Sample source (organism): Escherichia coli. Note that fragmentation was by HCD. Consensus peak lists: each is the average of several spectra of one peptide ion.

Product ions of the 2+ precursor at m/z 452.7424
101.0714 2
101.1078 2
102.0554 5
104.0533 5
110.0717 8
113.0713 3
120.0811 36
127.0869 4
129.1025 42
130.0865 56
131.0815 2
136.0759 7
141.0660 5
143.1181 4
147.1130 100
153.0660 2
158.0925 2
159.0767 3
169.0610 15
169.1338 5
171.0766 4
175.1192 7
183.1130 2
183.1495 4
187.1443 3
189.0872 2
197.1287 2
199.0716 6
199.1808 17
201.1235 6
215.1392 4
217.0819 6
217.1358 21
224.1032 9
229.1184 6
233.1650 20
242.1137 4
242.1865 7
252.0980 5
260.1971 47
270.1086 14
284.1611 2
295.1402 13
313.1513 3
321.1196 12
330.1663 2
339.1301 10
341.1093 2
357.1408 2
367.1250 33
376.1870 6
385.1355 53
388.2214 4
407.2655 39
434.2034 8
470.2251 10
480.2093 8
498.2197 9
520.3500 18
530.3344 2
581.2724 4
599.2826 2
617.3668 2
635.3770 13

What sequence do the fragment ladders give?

The neutral mass of the precursor (m/z 452.7424, 2+) is 903.470 Da.

From the C-terminus, the y series, with water plus one proton (19.018) as its origin:
y1 147.1130: +128.0952 = K
y2 260.1971: +113.0841 = L/I
y3 407.2655: +147.0684 = F
y4 520.3500: +113.0845 = L/I
y5 635.3770: +115.0270 = D
Beyond the last y ion, up to the whole peptide (MH+): 269.10 = an open gap

From the N-terminus, the b series, with one proton (1.007) as its origin:
b? 169.0610: +168.0537 = an open gap
b? 270.1086: +101.0476 = T
b? 385.1355: +115.0269 = D
b? 498.2197: +113.0842 = L/I
End of the b ladder to MH+ - H2O: 388.25 = an open gap

These steps get as far as <gap 168.0537>TDLFLK, leaving the gaps open. Leu and Ile weigh the same, so both are written L.

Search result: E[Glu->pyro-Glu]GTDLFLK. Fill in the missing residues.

168.0537 = E[Glu->pyro-Glu]G (calculated 168.053)
Its calculated mass is 903.470 Da, and the precursor gives 903.470.

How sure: near certain
Fragment assignments:
* 147.1130 = y(1)
* 260.1971 = y(2)
* 407.2655 = y(3)
* 520.3500 = y(4)
* 635.3770 = y(5)
* 169.0610 = b(2)
* 270.1086 = b(3)
* 385.1355 = b(4)
* 498.2197 = b(5)
* 129.1025 = y(1)-H2O
* 130.0865 = y(1)-NH3
* 242.1865 = y(2)-H2O
* 617.3668 = y(5)-H2O
* 388.2214 = y(7)-H2O++
* 252.0980 = b(3)-H2O
* 367.1250 = b(4)-H2O
* 480.2093 = b(5)-H2O
* 141.0660 = a(2)
* 242.1137 = a(3)
* 357.1408 = a(4)
* 470.2251 = a(5)
* 131.0815 = internal GT-CO
* 159.0767 = internal GT
* 189.0872 = internal TD-CO
* 199.0716 = internal TD-H2O
* 201.1235 = internal DL-CO
* 217.0819 = internal TD
* 229.1184 = internal DL
* 330.1663 = internal TDL
* 376.1870 = internal DLF
* 101.1078 = Imm-K
* 120.0811 = Imm-F